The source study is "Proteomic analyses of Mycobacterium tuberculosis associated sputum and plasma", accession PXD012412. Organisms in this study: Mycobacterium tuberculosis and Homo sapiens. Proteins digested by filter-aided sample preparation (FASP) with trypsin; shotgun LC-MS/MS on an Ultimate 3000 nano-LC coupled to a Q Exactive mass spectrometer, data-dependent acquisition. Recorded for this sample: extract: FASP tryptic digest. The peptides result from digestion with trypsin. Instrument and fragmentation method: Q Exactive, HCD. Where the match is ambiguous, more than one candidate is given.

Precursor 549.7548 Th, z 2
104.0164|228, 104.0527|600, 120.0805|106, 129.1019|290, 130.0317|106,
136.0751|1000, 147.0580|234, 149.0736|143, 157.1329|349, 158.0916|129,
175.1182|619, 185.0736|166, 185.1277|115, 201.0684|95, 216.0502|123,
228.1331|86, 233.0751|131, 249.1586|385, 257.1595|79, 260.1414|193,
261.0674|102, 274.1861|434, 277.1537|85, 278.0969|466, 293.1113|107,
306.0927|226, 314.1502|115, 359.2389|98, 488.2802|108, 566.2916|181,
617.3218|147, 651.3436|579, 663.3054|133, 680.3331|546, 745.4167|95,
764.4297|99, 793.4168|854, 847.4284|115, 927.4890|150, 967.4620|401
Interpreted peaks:
175.1182,y(1)
274.1861,y(2)
566.2916,y(4)
680.3331,y(5)
793.4168,y(6)
967.4620,y(7)
306.0927,b(2)
158.0916,y(1)-17
257.1595,y(2)-17
663.3054,y(5)-17
278.0969,a(2)
228.1331,internal LN
293.1113,internal YE
104.0527,immonium M
136.0751,immonium Y
Candidate: MC(+71.04)LNYEVR
Assignment confidence: probable
Close rivals: -
Molecular formula: C46H75N13O14S2 | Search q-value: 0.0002 | Protein match: Mucin-5AC (MUC5AC, P98088) | Order not shown by the fragments: Y5-E6